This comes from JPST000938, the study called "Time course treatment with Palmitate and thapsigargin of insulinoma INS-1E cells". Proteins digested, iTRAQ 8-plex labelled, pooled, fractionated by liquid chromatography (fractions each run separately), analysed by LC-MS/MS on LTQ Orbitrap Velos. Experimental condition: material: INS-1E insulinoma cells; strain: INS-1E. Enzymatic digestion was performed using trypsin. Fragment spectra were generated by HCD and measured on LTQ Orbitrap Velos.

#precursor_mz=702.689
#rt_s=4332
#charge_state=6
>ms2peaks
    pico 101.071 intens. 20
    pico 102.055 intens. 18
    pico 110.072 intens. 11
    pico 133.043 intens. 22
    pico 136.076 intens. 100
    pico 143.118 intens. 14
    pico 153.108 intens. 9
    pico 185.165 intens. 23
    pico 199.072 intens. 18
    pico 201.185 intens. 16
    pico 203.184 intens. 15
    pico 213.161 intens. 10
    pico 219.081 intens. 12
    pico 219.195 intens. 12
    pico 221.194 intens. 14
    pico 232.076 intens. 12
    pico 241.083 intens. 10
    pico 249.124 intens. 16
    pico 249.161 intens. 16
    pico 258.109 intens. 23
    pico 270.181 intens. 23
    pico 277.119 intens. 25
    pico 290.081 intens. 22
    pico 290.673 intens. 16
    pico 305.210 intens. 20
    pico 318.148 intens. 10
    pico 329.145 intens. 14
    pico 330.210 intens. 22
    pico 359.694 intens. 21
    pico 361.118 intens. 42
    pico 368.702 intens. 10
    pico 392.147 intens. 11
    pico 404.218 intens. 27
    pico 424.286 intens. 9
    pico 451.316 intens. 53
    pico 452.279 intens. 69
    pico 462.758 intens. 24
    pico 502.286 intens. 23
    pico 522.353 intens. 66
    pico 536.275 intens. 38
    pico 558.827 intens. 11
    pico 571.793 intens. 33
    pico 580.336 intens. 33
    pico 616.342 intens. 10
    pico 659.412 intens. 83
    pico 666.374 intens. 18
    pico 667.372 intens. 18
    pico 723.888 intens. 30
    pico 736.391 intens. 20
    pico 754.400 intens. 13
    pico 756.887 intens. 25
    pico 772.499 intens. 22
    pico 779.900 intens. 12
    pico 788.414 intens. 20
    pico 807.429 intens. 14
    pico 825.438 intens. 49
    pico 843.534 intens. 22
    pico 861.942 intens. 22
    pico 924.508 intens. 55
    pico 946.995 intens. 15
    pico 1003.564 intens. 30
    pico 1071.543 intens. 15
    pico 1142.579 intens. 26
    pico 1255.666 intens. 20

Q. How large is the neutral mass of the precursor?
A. 4210.090 Da, the result of (m/z minus 1.00728) times 6.

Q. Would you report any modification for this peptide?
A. Yes, it is modified: an iTRAQ 8-plex tag on the N-terminus, oxidation on M7, carbamidomethylation on C13, carbamidomethylation on C27 and an iTRAQ 8-plex tag on K32.

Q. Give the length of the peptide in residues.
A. 32 residues.

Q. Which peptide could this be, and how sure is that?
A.
  (itraq8)-FQSSAVM(ox)ALQEAC(cam)EAYLVGLFEDTNLC(cam)AIHAK(itraq8) (very strong)

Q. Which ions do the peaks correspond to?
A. 451.316: y1; 522.353: y2; 659.412: y3; 330.210: y3(2+); 772.499: y4; 843.534: y5; 1003.564: y6; 502.286: y6(2+); 558.827: y7(2+); 666.374: y9(2+); 723.888: y10(2+); 788.414: y11(2+); 861.942: y12(2+); 946.995: y14(2+); 452.279: b1; 580.336: b2; 667.372: b3; 754.400: b4; 825.438: b5; 924.508: b6; 1071.543: b7; 1142.579: b8; 1255.666: b9; 779.900: y11-NH3(2+); 736.391: b4-H2O; 807.429: b5-H2O; 424.286: a1; 185.165: int LV-CO; 213.161: int LV; 219.081: int M(ox)A; 232.076: int AC(cam); 249.124: int FE-CO; 258.109: int QE; 270.181: int LVG; 277.119: int FE; 290.081: int C(cam)E; 318.148: int AVM(ox); 329.145: int QEA; 361.118: int EAC(cam); 392.147: int FED; 101.071: Imm-Q; 102.055: Imm-E; 110.072: Imm-H; 133.043: Imm-C(cam); 136.076: Imm-Y; 305.210: whole tag